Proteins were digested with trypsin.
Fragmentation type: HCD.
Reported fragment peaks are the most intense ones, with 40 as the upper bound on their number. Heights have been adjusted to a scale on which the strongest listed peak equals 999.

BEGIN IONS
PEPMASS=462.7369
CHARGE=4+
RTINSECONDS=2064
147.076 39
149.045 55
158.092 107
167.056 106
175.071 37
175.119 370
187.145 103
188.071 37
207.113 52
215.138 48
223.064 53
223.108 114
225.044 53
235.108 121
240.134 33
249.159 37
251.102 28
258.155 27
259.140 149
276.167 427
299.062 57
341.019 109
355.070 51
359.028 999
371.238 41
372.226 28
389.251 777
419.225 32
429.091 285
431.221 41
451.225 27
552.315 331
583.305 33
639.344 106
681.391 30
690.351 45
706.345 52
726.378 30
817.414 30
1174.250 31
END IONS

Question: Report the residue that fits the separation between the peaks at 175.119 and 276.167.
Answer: That is a gap of 101.048, so it matches threonine (T) (residue mass 101.048).

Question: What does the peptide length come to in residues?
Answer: The peptide is 17 residues long.

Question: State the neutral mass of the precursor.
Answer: 1846.918 Da, found by subtracting 1.00728 from the m/z and multiplying the difference by 4.

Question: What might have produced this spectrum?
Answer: SSKQSNGKYAASSYLTR
Chance of being right: 99%

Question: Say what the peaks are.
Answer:
147.08 → a2
158.09 → y1-17
175.07 → b2
175.12 → y1
187.15 → int(LT-28)
207.11 → b4-18^2
215.14 → int(LT)
223.11 → int(SY-28)
235.11 → int(YA)
251.10 → int(SY)
258.16 → y2-18
259.14 → y2-17
276.17 → y2
371.24 → y3-18
372.23 → y3-17
389.25 → y3
431.22 → b4
552.32 → y4
639.34 → y5
726.38 → y6
817.41 → b8

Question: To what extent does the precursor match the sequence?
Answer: From the calculated m/z, 462.7366, an error of +0.6 ppm follows.

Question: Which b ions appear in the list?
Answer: b2, b4 and b8.

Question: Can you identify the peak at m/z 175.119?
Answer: Ion y1 is the peak at m/z 175.119: the last residue (R), charge 1+.